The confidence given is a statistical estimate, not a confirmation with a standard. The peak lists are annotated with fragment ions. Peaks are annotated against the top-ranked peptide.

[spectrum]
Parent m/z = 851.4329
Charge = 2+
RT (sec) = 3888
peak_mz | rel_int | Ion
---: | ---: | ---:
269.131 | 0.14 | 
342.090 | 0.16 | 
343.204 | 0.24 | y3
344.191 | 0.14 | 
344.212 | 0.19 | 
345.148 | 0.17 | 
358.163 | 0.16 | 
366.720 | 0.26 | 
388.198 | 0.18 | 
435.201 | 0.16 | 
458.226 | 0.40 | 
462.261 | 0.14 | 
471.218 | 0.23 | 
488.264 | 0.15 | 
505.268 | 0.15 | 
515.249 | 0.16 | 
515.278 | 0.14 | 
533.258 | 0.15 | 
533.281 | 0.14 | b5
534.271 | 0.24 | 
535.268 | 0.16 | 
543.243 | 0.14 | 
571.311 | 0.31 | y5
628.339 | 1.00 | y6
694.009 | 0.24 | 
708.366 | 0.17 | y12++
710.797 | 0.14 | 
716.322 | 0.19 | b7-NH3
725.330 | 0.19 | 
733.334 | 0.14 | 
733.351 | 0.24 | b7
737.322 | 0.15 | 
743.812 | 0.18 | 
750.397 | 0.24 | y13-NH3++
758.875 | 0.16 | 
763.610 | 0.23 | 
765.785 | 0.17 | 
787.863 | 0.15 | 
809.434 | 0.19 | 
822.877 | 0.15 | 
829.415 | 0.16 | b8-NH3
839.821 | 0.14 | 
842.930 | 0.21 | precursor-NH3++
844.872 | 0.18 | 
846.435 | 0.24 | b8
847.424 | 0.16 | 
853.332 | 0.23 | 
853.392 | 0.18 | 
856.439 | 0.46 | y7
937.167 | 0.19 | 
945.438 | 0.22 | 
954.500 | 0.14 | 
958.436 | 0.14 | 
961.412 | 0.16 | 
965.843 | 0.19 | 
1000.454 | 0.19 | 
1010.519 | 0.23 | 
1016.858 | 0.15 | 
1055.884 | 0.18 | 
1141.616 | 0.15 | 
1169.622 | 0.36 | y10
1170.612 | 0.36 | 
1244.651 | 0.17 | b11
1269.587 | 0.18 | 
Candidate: ANTFVAELK[Succinyl]GLDPAR
ID confidence: fairly high
Alternatives: none
PTMs: succinylation on K9; Molecular formula: C75H120N20O25; Error: -13.0 ppm; Cleavages seen: 8 of 14; Precursor neutral mass: 1700.851 Da; Order taken from the database: A1-T3, F4-V5, A6-E7, P13-R15

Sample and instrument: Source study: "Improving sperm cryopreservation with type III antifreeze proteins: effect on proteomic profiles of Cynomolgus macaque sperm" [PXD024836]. The enzyme used for digestion was trypsin. Mass spectrometer used: timsTOF Pro.